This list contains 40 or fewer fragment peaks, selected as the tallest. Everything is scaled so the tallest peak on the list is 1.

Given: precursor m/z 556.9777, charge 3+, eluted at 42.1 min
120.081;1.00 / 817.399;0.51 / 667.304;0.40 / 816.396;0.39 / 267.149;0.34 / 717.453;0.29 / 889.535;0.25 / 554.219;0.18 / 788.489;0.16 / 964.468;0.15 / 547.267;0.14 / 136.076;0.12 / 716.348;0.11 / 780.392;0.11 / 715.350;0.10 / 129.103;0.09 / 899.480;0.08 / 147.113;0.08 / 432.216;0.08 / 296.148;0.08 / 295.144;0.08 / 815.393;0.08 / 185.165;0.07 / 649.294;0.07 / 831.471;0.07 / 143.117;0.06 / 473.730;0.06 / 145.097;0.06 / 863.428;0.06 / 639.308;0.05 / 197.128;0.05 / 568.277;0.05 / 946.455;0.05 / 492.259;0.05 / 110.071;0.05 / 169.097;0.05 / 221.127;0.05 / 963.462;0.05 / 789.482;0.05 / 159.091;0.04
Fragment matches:
110.071 → immonium H
129.103 → y1-H2O
147.113 → y1
432.216 → b8-H2O 2+
554.219 → b5
639.308 → a6
649.294 → b6-H2O
667.304 → b6
717.453 → y7
780.392 → b7
788.489 → y8
863.428 → b8-H2O
889.535 → y9
Possible sequences: {"HTGEEIITAGSLTVIK": "90%"}
Elemental formula: C73H125N19O25
Calculated monoisotopic mass: 1667.9094 Da
Share of listed intensity explained: 32%
Cleavages seen: 6 of 15
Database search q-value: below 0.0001

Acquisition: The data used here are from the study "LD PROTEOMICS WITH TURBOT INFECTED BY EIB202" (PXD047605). Sample source (organism): Scophthalmus maximus. Sample details: material: liver lipid droplets; time: 48 hours post-injection; treatment: PBS injection (control). The protease here was trypsin. Fragmentation: HCD; instrument: Q Exactive HF.